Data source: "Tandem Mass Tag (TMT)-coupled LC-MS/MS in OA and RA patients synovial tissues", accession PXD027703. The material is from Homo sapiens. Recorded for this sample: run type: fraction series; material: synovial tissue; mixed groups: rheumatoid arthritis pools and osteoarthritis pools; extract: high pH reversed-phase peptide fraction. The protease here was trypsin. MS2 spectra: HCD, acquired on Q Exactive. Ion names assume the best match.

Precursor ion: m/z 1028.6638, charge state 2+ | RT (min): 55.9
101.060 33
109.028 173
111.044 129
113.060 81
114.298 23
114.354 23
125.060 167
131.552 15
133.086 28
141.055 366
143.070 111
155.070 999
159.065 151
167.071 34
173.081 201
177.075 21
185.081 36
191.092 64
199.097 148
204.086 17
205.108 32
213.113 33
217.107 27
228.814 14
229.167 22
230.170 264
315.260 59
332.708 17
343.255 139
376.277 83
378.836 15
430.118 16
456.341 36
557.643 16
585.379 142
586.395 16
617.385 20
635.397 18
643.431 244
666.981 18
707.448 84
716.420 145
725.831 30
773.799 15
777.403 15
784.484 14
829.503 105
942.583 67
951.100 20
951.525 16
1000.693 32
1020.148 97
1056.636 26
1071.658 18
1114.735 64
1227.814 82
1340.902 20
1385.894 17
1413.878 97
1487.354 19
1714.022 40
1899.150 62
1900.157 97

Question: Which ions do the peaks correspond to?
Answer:
376.28,y1 +K[TMT6plex]
643.43,y4 +PGL
1000.69,y5 +K[TMT6plex]
1114.74,y6 +N
1227.81,y7 +L
1340.90,y8 +I
343.26,b1 +[TMT6plex]-L
456.34,b2 +L
585.38,b3 +E
716.42,b4 +M
829.50,b5 +I
942.58,b6 +L
1056.64,b7 +N
1413.88,b8 +K[TMT6plex]
707.45,b8^2
784.48,b10^2 +PG
315.26,a1
1385.89,a8
1020.15,precursor-17^2
230.17,whole tag

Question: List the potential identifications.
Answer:
1) [TMT6plex]-LLEMILNK[TMT6plex]PGLK[TMT6plex] - secure

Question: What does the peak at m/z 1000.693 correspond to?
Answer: mz=1000.693; ion=y5; description=the last 5 residues (KPGLK), charge 1+

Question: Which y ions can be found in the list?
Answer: y1, y4, y5, y6, y7 and y8.

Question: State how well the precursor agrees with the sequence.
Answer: From the calculated m/z, 1028.6622, an error of +1.6 ppm follows.

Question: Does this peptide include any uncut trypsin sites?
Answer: Missed sites: 0.